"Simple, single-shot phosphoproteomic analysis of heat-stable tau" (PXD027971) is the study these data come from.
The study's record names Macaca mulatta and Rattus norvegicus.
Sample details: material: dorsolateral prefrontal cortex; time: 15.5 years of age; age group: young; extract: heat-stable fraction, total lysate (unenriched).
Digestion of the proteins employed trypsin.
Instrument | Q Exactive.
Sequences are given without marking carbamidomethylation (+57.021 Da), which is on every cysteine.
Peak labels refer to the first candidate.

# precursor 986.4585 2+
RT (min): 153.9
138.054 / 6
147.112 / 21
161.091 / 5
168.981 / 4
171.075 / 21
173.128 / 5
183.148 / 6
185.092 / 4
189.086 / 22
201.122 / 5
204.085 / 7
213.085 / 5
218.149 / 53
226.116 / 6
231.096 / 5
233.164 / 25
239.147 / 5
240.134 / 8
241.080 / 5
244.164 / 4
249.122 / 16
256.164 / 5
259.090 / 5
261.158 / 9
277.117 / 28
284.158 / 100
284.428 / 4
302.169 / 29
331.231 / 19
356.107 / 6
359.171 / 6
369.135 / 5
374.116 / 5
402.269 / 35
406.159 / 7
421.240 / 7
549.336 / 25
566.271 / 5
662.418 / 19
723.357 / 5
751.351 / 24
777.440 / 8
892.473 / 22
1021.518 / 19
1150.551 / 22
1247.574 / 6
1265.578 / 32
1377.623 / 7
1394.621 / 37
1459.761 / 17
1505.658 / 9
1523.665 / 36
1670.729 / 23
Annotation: b3-H2O 284.16 | y2 218.15 | y12 1394.62 | y13 1523.67 | y4 402.27 | y11 1265.58 | b3 302.17 | internal-FE 277.12 | internal-LF-CO 233.16 | y5 549.34 | y14 1670.73 | b2 189.09 | y10 1150.55 | y8 892.47 | b2-H2O 171.08 | y1 147.11 | y6 662.42 | y9 1021.52 | y3 331.23 | internal-FE-CO 249.12 | internal-LF 261.16 | y13-H2O 1505.66 | y7 777.44 | internal-FEE 406.16 | internal-EED-H2O 356.11 | y11-H2O 1247.57 | y2-NH3 201.12 | internal-EED 374.12 | internal-EE 259.09 | internal-EE-CO 231.10 | a2 161.09 | internal-AIA 256.16 | internal-EE-H2O 241.08
Peptide: TSLFEEDEEDDLFAIAK
Probability: 0.99
Molecular formula: C87H130N18O34 | Theoretical neutral mass: 1970.8997 Da | Intensity explained: 83% | Cleavages seen: 15 of 16 | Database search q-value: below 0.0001